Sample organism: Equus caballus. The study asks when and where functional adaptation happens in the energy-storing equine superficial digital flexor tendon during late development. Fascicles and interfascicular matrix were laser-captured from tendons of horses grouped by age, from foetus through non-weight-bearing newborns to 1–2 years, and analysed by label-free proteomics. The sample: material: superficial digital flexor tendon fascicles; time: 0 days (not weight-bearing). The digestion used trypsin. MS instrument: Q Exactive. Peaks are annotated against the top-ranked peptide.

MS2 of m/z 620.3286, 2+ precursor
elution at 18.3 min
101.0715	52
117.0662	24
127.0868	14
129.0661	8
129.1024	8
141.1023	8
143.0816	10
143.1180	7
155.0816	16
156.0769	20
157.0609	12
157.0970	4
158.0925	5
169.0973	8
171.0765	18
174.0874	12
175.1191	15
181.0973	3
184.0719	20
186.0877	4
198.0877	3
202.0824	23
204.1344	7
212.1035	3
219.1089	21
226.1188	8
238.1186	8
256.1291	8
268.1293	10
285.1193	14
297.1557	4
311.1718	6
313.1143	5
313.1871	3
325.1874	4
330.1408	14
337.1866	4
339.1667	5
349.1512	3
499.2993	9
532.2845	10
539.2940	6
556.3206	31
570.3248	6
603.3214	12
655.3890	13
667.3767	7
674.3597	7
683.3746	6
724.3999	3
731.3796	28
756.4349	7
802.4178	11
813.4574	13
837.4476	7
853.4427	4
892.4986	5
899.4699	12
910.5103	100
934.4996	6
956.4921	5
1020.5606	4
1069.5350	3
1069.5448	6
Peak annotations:
910.51: y10
101.07: imm Q
556.32: y6
117.07: a1
202.08: b2
184.07: b2-H2O
155.08: internal PG
175.12: y1
127.09: internal PG-CO
330.14: b3
655.39: y7
813.46: y9
174.09: a2
499.30: y5
141.10: internal PA-CO
238.12: internal PGT-H2O
129.07: internal AG
226.12: internal QP
256.13: internal PGT
169.10: internal PA
129.10: internal VG-CO
756.43: y8
539.29: y6-NH3
892.50: y10-H2O
158.09: y1-NH3
313.11: b3-NH3
1020.56: y11-H2O
186.09: internal GQ
325.19: internal VGPA
157.10: internal VG
Proposed peptide: (+57.02)-SGQPGTVGPAGVR - moderate, 70% or anything else - very weak, 30%
Precursor neutral mass: 1238.643 Da